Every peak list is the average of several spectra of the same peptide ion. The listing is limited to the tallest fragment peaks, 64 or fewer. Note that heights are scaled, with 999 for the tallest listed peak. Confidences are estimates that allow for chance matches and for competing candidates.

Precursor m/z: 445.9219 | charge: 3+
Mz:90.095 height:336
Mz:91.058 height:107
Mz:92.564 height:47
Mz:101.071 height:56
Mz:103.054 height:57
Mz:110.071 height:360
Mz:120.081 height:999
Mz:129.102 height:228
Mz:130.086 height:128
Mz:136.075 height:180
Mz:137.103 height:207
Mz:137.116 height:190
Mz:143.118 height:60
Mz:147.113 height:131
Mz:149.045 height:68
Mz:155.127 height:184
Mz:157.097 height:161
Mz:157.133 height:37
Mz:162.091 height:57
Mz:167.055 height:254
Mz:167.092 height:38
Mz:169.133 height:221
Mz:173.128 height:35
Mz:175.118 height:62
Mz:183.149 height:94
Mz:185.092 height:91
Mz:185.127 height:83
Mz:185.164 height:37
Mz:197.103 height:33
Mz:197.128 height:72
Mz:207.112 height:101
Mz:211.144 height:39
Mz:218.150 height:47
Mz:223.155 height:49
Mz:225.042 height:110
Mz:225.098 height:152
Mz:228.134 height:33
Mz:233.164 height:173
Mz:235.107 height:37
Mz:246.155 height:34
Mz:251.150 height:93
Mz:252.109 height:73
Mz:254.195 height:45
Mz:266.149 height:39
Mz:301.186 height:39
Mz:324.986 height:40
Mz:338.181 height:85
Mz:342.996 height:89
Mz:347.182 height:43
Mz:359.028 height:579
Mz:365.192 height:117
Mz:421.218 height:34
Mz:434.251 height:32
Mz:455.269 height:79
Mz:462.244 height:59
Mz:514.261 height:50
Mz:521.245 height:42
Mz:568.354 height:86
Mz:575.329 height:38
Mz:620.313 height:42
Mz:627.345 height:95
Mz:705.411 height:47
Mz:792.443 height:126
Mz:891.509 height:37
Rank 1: IFSPVSHLNSVK[Label:13C(6)15N(2)], probability 0.99
Modified residues: a heavy SILAC label on K12
Share of listed intensity explained: 35%
Cleavages seen: 7 of 11
Protein's organism: Escherichia coli
Residues whose order the peaks leave open: I1-P4, N9-S10
Annotation: y1 +K[Label:13C(6)15N(2)] 155.127, y2 +V 254.195, y4 +NS 455.269, y5 +L 568.354, y6 +H 705.411, y7 +S 792.443, y8 +V 891.509, y1-H2O 137.116, a2 233.164, internal SHL 338.181, internal HLN 365.192, internal PVSH 421.218, immonium H 110.071, immonium F 120.081

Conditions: The sample analysed here came from Escherichia coli. The spectra were recorded with HCD fragmentation.